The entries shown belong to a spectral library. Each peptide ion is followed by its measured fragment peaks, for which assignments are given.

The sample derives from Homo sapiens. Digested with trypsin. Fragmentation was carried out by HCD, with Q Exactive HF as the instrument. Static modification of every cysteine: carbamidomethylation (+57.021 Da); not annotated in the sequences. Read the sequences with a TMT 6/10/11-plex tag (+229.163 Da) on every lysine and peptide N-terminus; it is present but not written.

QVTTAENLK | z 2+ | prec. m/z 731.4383
110.072,17.6 159.139,7.2 173.150,11.7 175.119,4.3 176.160,5.0 176.166,4.7 186.153,9.4 188.160,6.0
230.170,100.0(tag ion) 230.177,20.7 247.197,7.6 248.181,5.0 313.185,4.4 327.182,9.2 330.233,24.5(a1) 358.228,59.9(b1)
376.276,35.2(y1) 384.297,8.9 429.302,10.6(a2) 447.313,4.2 457.297,23.4(b2) 489.360,11.6(y2) 516.298,9.1 558.345,16.0(b3)
603.403,16.4(y3) 641.382,5.1(b4-H2O) 659.393,13.7(b4) 803.483,9.3(y5) 853.540,7.1 859.472,15.7(b6) 904.532,9.6(y6) 966.623,5.6
973.515,15.1(b7) 1005.579,15.2(y7) 1104.650,9.4(y8) 1303.739,5.8 1303.859,19.0 1304.738,7.1 1304.862,34.4 1307.750,17.9
Match confidence: confident

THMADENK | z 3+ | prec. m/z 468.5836
110.072,29.6(imm H) 111.056,7.0 173.150,8.1 175.119,20.6 176.160,8.1 188.160,6.3 198.631,7.6 220.644,61.4
230.170,100.0(tag ion) 234.642,22.5(b2^2) 247.197,6.9 250.679,15.6 286.671,43.9 287.191,8.6 300.162,8.3(b3^2) 301.207,6.3
303.223,9.8(a1) 313.207,11.3 330.233,6.8 331.218,42.9(b1) 376.276,37.1(y1) 392.711,7.5 393.194,11.2(b5^2) 424.250,10.7
436.263,34.7 440.282,35.1(a2) 450.266,14.0(b2-H2O) 473.292,8.3(y2-NH3) 490.318,25.0(y2) 513.287,9.0 555.309,7.3 556.365,16.0
584.324,15.1 599.317,6.7(b3) 601.350,8.6(y3-H2O) 619.361,16.6(y3) 660.395,6.4 717.401,9.5 734.387,13.5(y4) 805.425,8.6(y5)
Match confidence: confident

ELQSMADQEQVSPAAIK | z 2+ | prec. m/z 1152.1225
138.055,35.8 168.066,8.2 169.097,9.1(int. PA) 173.150,9.9 176.160,5.7 186.153,9.7 204.087,7.6 229.167,5.8
230.170,100.0(tag ion) 230.176,8.4 240.134,13.8(int. PAA) 248.181,6.5 256.129,5.9(int. SPA) 327.166,9.2(int. SPAA) 331.218,30.9(a1) 359.213,85.3(b1)
376.276,84.0(y1) 444.302,19.1(a2) 472.297,43.4(b2) 473.328,7.0 489.323,12.8 489.359,30.8(y2) 560.397,36.5(y3) 572.361,9.8(a3)
600.355,54.8(b3) 631.434,7.4(y4) 659.393,14.1(a4) 669.375,12.5(b4-H2O) 687.387,51.7(b4) 728.486,64.4(y5) 790.434,12.0(a5) 800.417,7.0(b5-H2O)
815.518,31.8(y6) 818.427,26.2(b5) 889.465,25.0(b6) 1004.492,51.7(b7) 1021.519,5.8 1132.550,11.8(b8) 1261.593,12.5(b9) 1389.650,10.4(b10)
Match confidence: confident

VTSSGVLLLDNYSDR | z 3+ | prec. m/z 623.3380
110.072,12.3 120.081,12.0 124.087,24.7 136.076,17.8(imm Y) 158.092,8.1(y1-NH3) 175.119,42.6(y1) 199.180,12.8 230.077,7.9(int. DN)
230.170,39.6(tag ion) 230.176,14.1 248.187,9.9 301.243,6.5(a1) 329.238,15.9(b1) 360.151,5.2(y3-NH3) 376.276,20.6 377.178,7.3(y3)
384.296,10.6 393.233,9.7 430.286,7.8(b2) 442.247,6.0 442.748,6.0 470.758,9.0 497.380,5.3 505.318,6.8
517.318,7.7(b3) 540.241,8.4(y4) 586.340,6.9(b4-H2O) 604.351,13.8(b4) 633.378,6.4(a5) 637.257,8.3(y5-NH3) 643.361,11.7(b5-H2O) 654.284,41.7(y5)
661.372,100.0(b5) 732.412,10.9 732.446,33.8(a6) 760.440,81.9(b6) 769.311,29.9(y6) 873.525,28.3(b7) 882.395,25.1(y7) 995.479,11.5(y8)
Match confidence: confident

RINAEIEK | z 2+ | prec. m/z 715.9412
110.072,34.8 158.092,6.1 173.150,6.9 175.119,16.1 176.160,5.3 186.153,7.2 188.160,8.6 208.844,11.2
230.170,100.0(tag ion) 230.177,16.7 247.197,5.4 248.181,35.4 273.212,10.1 301.207,11.7 344.249,21.6 367.229,6.4
369.245,9.8 372.244,7.5 376.276,31.8(y1) 386.272,11.0(b1) 443.281,9.2 473.329,5.1 505.318,6.6(y2) 596.373,7.4(b3-NH3)
618.403,10.2(y3) 658.374,6.7 667.409,5.4(b4-NH3) 707.427,30.8(p-NH3^2) 796.451,12.3(b5-NH3) 813.478,10.1(b5) 1027.610,9.2(a7) 1045.609,7.9(y7)
1055.606,9.6(b7) 1073.615,19.2 1255.722,9.7 1256.723,11.0 1258.730,10.7 1272.748,17.9 1273.746,26.3 1275.757,20.0
Match confidence: confident